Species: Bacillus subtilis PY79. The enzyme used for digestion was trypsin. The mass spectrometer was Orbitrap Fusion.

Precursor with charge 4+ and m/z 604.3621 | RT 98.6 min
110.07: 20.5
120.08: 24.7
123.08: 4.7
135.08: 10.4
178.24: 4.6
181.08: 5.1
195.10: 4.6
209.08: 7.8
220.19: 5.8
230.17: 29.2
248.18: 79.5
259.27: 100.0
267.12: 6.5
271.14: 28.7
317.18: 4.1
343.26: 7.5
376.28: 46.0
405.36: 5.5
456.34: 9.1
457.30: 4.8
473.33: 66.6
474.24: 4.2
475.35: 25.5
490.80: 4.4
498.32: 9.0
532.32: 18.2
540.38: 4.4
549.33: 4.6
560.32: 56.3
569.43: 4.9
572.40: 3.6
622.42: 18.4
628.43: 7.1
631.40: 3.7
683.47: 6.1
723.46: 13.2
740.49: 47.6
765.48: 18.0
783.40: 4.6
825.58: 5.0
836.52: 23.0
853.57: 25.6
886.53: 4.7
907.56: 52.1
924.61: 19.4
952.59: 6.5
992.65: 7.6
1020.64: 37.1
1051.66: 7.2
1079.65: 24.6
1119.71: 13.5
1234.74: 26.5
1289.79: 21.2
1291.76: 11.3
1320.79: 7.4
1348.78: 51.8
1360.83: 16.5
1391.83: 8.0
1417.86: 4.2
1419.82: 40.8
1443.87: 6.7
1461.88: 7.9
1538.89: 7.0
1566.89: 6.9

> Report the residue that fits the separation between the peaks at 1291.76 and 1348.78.
Taking the difference yields 57.02, in agreement with glycine (G), residue mass 57.02.

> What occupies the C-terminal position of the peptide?
Residue: lysine (K).

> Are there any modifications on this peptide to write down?
Yes. To report: a TMT 6/10/11-plex tag on the N-terminus, deamidation on N10 and a TMT 6/10/11-plex tag on K19.

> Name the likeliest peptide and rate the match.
{"[TMT6plex]-LTALHAALVN[Deamidated]GGAFLYVPK[TMT6plex]": "98%"}

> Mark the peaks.
m/z 376.28: y1
m/z 473.33: y2
m/z 572.40: y3
m/z 343.26: b1
m/z 628.43: b4
m/z 765.48: b5
m/z 836.52: b6
m/z 907.56: b7
m/z 1020.64: b8
m/z 1119.71: b9
m/z 1234.74: b10
m/z 1291.76: b11
m/z 1348.78: b12
m/z 1419.82: b13
m/z 1566.89: b14
m/z 992.65: a8
m/z 1320.79: a12
m/z 1391.83: a13
m/z 1538.89: a14
m/z 110.07: H immonium
m/z 120.08: F immonium
m/z 230.17: cleaved tag